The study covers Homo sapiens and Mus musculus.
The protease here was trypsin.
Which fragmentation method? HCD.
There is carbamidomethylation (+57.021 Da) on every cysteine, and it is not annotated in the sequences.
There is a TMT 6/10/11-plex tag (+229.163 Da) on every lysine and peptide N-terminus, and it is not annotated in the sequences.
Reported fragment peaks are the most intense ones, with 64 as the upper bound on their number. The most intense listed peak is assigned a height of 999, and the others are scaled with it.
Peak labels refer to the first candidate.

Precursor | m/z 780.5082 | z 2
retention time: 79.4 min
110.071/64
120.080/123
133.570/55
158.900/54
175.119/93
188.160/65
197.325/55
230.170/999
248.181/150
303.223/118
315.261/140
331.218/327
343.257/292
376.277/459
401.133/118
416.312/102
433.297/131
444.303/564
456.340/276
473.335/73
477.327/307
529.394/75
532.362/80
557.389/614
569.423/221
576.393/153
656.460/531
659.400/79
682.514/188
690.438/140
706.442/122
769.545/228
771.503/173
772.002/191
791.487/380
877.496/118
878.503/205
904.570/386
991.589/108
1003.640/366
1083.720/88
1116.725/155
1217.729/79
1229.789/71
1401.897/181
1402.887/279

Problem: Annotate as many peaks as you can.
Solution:
| m/z | ion |
|---|---|
| 230.170 | cleaved tag |
| 557.389 | b3 |
| 444.303 | b2 |
| 656.460 | b4 |
| 376.277 | y1 |
| 904.570 | y6 |
| 791.487 | y5 |
| 1003.640 | y7 |
| 331.218 | b1 |
| 477.327 | y2 |
| 769.545 | b5 |
| 772.002 | parent-17^2 |
| 771.503 | parent-18^2 |
| 1116.725 | y8 |
| 576.393 | y3 |
| 690.438 | y4 |
| 303.223 | a1 |
| 416.312 | a2 |
| 529.394 | a3 |

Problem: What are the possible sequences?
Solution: TLIVLTNVTK, probability 0.99

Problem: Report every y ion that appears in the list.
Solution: y1, y2, y3, y4, y5, y6, y7 and y8.

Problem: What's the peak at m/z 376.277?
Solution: At m/z 376.277: y1, corresponding to the last residue (K), charge 1+.

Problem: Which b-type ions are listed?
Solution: b1, b2, b3, b4 and b5.